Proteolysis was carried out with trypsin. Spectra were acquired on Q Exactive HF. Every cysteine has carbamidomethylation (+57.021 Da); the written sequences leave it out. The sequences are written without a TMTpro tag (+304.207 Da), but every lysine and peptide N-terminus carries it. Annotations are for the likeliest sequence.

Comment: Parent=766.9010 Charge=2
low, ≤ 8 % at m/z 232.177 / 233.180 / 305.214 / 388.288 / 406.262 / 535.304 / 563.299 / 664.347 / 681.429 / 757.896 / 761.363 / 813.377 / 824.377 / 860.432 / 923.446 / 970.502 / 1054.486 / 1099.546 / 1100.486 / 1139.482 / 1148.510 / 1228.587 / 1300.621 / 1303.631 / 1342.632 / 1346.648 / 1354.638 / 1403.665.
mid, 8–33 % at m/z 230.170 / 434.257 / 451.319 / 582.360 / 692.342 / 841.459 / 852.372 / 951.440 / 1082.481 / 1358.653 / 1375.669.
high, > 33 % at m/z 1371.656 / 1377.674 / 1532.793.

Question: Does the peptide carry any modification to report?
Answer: None.

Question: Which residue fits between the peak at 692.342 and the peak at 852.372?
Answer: A difference of 160.030 is observed; it matches cysteine (C) with carbamidomethylation, residue mass 160.031.

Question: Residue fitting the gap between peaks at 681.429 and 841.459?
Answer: A difference of 160.030 is observed; it matches cysteine (C) with carbamidomethylation, residue mass 160.031.

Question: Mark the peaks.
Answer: 451.319 -> y1, 582.360 -> y2, 681.429 -> y3, 841.459 -> y4, 970.502 -> y5, 1099.546 -> y6, 434.257 -> b1, 563.299 -> b2, 692.342 -> b3, 852.372 -> b4, 951.440 -> b5, 1082.481 -> b6, 406.262 -> a1, 535.304 -> a2, 664.347 -> a3, 824.377 -> a4, 923.446 -> a5, 1054.486 -> a6, 757.896 -> p-18^2, 1532.793 -> p, 305.214 -> whole tag

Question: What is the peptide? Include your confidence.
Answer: EEECVMK
Confidence in the match: 0.99

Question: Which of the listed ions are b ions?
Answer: b1, b2, b3, b4, b5 and b6.

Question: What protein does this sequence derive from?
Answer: Protein-tyrosine kinase 2-beta (Ptk2b, P70600), residues 243 to 249.

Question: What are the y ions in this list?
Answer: y1, y2, y3, y4, y5 and y6.